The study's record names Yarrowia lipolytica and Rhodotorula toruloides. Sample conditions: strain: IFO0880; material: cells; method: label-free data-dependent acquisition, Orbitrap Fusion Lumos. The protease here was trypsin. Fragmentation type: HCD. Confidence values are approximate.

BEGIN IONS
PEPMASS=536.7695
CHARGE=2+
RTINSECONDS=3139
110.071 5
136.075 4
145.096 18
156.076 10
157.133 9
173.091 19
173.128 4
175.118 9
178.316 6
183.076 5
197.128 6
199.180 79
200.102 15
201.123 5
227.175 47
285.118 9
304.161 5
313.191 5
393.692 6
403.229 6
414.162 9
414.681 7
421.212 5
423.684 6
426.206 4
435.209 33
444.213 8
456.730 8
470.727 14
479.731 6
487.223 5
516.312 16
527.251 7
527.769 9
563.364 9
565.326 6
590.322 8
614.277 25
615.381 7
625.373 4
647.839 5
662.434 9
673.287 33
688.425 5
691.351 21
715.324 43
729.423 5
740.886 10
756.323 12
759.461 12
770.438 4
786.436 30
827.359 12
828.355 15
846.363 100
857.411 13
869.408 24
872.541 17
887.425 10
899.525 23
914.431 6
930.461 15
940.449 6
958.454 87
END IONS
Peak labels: 156.08 (y1+ +H); 285.12 (y2+ +E); 414.16 (y3+ +E); 614.28 (y5+ +SI); 715.32 (y6+ +T); 846.36 (y7+ +M); 423.68 (y7++); 227.18 (b2+ +LL); 828.36 (y7-H2O+); 414.68 (y7-H2O++); 199.18 (a2+); 527.77 (precursor-H2O++); 110.07 (immonium H)
Best match: LLMTSIEEH
Probability: 0.99
Alternative assignments: none in contention
Mods: none
Molecular formula: C46H77N11O16S
Calculated monoisotopic mass: 1071.5270 Da
Error: -2.4 ppm
Cleavages seen: 6 of 8
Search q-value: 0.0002
Peptide ends: one end was not made by the enzyme